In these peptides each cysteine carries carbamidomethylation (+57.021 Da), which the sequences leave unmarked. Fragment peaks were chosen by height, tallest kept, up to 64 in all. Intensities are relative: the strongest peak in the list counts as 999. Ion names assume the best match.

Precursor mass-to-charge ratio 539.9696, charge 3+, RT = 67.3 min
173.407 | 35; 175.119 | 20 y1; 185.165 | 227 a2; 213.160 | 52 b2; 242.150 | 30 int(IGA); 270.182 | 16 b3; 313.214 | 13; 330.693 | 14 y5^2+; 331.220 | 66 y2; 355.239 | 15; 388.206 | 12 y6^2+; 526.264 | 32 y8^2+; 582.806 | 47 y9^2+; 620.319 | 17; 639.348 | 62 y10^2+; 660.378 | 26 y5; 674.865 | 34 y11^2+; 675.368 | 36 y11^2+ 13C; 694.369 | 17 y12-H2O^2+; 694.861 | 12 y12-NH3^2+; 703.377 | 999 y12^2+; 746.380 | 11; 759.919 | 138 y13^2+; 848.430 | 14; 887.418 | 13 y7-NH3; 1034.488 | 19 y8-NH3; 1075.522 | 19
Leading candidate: VIGAILFEDTIDRR
Certainty: high, 99%
Modified residues: none
Elemental formula: C72H120N20O22
Monoisotopic mass: 1616.8886 Da
Backbone bonds with an ion: 10 of 13
Observed mass: 1616.887 Da
Stretches of unproven order: F7-E8, T10-D12

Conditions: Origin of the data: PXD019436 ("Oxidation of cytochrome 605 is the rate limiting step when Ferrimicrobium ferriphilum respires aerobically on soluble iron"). Sample source (organism): Ferrimicrobium acidiphilum DSM 19497. Recorded for this sample: strain: DSM 19497; material: cells. Protease for the digest: trypsin. Spectra were acquired by HCD fragmentation; the instrument was Orbitrap Fusion.